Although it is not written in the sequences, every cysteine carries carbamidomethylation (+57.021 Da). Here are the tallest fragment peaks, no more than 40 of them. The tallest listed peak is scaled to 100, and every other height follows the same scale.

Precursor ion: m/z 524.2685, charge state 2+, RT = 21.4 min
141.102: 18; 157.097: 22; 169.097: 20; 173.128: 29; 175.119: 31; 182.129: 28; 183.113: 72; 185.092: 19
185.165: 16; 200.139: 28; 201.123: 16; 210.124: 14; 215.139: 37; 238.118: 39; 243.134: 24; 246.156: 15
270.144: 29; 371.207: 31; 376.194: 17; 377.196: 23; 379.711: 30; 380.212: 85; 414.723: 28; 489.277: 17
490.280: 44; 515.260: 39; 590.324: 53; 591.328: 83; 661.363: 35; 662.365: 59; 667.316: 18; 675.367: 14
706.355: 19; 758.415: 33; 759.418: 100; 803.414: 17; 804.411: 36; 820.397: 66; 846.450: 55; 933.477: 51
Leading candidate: QVNSELMAR (confidence 99%)
Modified residues: none; Elemental formula: C42H74N14O15S; Share of listed intensity explained: 20%; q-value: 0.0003; Taxon: Mycobacterium tuberculosis
Labelled peaks: 175.119 [y1], 200.139 [a2], 210.124 [b2-H2O], 246.156 [y2], 377.196 [y3], 490.280 [y4], 515.260 [precursor-H2O 2+], 706.355 [y6], 820.397 [y7]
Probable co-eluting peptide: LSSPATLNSR, charge 2, m/z 523.28; its peaks: 201.123 [b2], 376.194 [y3], 489.277 [y4], 590.324 [y5], 661.363 [y6], 758.415 [y7]

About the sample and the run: Organisms in this study: Homo sapiens and Mycobacterium tuberculosis H37Rv. Conditions of this sample: material: exhaled breath condensate; extract: total protein, trypsin digest. Proteolysis was carried out with trypsin. Instrument for these spectra: Q Exactive HF-X.